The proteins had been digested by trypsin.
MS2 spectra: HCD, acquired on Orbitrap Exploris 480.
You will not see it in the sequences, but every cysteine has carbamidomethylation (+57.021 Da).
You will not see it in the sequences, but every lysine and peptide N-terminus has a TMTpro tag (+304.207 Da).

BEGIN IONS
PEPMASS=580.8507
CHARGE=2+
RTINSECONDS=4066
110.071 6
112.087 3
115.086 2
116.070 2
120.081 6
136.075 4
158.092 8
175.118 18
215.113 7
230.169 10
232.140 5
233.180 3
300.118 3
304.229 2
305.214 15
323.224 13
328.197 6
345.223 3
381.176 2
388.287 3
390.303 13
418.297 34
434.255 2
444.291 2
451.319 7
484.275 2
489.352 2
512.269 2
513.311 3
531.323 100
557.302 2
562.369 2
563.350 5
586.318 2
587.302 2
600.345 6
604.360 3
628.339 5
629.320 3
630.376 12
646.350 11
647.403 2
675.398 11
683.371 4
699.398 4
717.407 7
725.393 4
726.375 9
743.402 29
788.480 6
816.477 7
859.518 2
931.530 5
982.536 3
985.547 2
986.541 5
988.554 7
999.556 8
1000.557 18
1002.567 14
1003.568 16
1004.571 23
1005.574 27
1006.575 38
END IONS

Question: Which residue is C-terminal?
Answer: Arginine, i.e. R.

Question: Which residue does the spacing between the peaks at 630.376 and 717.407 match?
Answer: The gap amounts to 87.031; the matching residue is serine (S) at residue mass 87.032.

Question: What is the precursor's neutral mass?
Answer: The value is 1159.687 Da, the product of (m/z − 1.00728) and 2.

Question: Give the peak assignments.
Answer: 112.087 -> imm. R-NH3, 158.092 -> y1-NH3, 175.118 -> y1, 215.113 -> y2-NH3, 232.140 -> y2, 300.118 -> PN[Deamidated]S internal, 305.214 -> intact tag, 328.197 -> y3-NH3, 345.223 -> y3, 390.303 -> a1, 418.297 -> b1, 444.291 -> y4, 512.269 -> PN[Deamidated]SVL internal, 513.311 -> y5-H2O, 531.323 -> y5, 628.339 -> y6-H2O, 629.320 -> y6-NH3, 630.376 -> b3, 646.350 -> y6, 699.398 -> b4-H2O, 717.407 -> b4, 725.393 -> y7-H2O, 726.375 -> y7-NH3, 743.402 -> y7, 788.480 -> a5, 816.477 -> b5

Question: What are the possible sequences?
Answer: LPN[Deamidated]SVLGR
Chance of being right: 0.99